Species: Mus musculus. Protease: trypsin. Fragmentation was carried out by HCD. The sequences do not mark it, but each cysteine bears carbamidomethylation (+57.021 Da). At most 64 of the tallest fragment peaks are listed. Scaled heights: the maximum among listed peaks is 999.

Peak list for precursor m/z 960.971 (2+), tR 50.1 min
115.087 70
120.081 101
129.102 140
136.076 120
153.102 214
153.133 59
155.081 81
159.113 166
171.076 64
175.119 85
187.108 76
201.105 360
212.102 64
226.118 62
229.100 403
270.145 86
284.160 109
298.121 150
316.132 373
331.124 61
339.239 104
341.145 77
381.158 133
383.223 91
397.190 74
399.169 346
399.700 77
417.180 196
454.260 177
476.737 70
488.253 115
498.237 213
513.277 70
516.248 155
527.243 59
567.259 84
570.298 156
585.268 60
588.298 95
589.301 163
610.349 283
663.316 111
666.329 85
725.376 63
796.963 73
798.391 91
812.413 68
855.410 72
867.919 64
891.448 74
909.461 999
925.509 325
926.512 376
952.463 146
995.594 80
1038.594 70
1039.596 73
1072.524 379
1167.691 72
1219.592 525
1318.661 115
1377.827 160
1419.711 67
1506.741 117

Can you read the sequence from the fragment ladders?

Charge 2+ and m/z 960.971 put the neutral mass of the precursor at 1919.927 Da.

y ladder from the C-terminus, baseline water + proton = 19.018:
y1 153.133: +134.115 = K(+6.02)
y3 383.223: +230.090 = a gap, perhaps E + T, or M + V
y4 454.260: +71.037 = A
y(n) 610.349: +156.089 = a gap, perhaps R, or G + V
y(n) 725.376: +115.027 = D
y(n) 812.413: +87.037 = S
y(n) 909.461: +97.048 = P
y(n) 1072.524: +163.063 = Y
y(n) 1219.592: +147.068 = F
y(n) 1318.661: +99.069 = V
y(n) 1419.711: +101.050 = T
y(n) 1506.741: +87.030 = S
Going from the last y ion to the whole peptide (MH+): 414.19 = a gap (residues unknown)

The b series goes from the N-terminus, and its starting value is a proton (1.007):
b2 187.108: +186.101 = a gap, perhaps S + V
b3 284.160: +97.052 = P

Given the precursor mass, the b ion at 284.160 and the y ion at 1506.741 break bonds that are 131.04 apart: M

The steps fix (186.101 Da)PMSTVFYPSD(156.089 Da)A(230.090 Da)K[+6.0201], where a mass stands for residues that they leave open.

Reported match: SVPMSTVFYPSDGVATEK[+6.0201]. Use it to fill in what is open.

186.101 Da is SV, whose residues add up to 186.100.
156.089 Da is GV, whose residues add up to 156.090.
230.090 Da is TE, whose residues add up to 230.090.
Peptide mass: 1919.928 Da (calculated).

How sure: 0.99
Fragment assignments:
153.133: y1
383.223: y3
454.260: y4
610.349: y6
725.376: y7
812.413: y8
909.461: y9
1072.524: y10
1219.592: y11
1318.661: y12
1419.711: y13
1506.741: y14
867.919: y16²⁺
187.108: b2
284.160: b3
891.448: y9-H2O
397.190: b4-H2O
585.268: b6-H2O
159.113: a2
952.463: p-NH3²⁺
298.121: int. PMS-H2O
316.132: int. PMS
417.180: int. PMST
516.248: int. PMSTV
527.243: int. PSDGVA
663.316: int. PMSTVF
120.081: imm. F
136.076: imm. Y